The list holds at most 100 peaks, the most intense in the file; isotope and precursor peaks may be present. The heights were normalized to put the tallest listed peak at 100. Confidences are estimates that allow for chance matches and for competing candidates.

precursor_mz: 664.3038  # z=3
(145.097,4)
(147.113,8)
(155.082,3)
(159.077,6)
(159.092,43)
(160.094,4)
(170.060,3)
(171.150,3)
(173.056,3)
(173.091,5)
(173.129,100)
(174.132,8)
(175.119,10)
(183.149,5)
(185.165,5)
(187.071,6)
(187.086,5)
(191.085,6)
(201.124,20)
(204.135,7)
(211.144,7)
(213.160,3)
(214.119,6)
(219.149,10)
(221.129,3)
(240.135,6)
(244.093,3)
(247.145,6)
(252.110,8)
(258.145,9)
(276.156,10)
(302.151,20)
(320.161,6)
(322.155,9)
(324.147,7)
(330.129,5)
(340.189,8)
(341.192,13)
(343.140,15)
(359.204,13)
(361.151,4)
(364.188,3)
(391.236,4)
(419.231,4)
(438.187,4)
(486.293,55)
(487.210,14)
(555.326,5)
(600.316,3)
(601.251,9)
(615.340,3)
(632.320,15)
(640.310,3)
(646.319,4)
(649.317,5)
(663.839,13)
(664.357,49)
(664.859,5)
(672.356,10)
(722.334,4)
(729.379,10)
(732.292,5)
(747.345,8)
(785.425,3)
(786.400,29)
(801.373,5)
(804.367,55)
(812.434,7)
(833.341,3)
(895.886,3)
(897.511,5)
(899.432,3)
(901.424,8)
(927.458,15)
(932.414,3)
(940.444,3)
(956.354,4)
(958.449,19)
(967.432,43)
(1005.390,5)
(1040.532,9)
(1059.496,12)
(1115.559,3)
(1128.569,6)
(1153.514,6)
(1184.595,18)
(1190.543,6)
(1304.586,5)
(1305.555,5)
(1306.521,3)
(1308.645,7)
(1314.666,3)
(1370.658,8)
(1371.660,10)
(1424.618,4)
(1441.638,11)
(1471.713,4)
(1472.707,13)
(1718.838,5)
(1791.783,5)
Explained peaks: y1 +K at 147.113, y2 +E at 276.156, y4 +PL at 486.293, y5 +E at 615.340, y6 +G at 672.356, y7 +G at 729.379, y8 +G at 786.400, y9 +D at 901.424, y10 +G at 958.449, y11 +T at 1059.496, y12 +M at 1190.543, y13 +N at 1304.586, y14 +H at 1441.638, b2 +SI at 201.124, b3 +Y at 364.188, b6 +WHN at 801.373, b7 +M at 932.414, y2-H2O at 258.145, y10-H2O at 940.444, y14-NH3 at 1424.618, a2 at 173.129, int(TG) at 159.077, int(GD) at 173.056, int(PL-CO) at 183.149, int(GE) at 187.071, int(PL) at 211.144, int(GGE) at 244.093, int(HN) at 252.110, int(WH) at 324.147, int(EPL) at 340.189, int(WHN) at 438.187, int(YWH) at 487.210, int(YWHN) at 601.251, imm W at 159.092, imm W isotope at 160.094, a2 isotope at 174.132
Possible peptides: {"SIYWHNMTGDGGGEPLEK": "99%"}
PTMs: none; Chemical formula: C87H127N23O29S; Share of listed intensity explained: 46%; Backbone bonds with an ion: 15 of 17; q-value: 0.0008; Protein's organism: Streptomyces rimosus; Cleavage: one end was not made by the enzyme; Stretches of unproven order: S1-I2, P15-L16

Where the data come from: This one is from Streptomyces rimosus subsp. rimosus. Experimental condition: material: cells. Protease used: trypsin. Instrument used: Q Exactive HF. Fragment peaks have been charge-reduced to 1+ wherever their charge could be determined.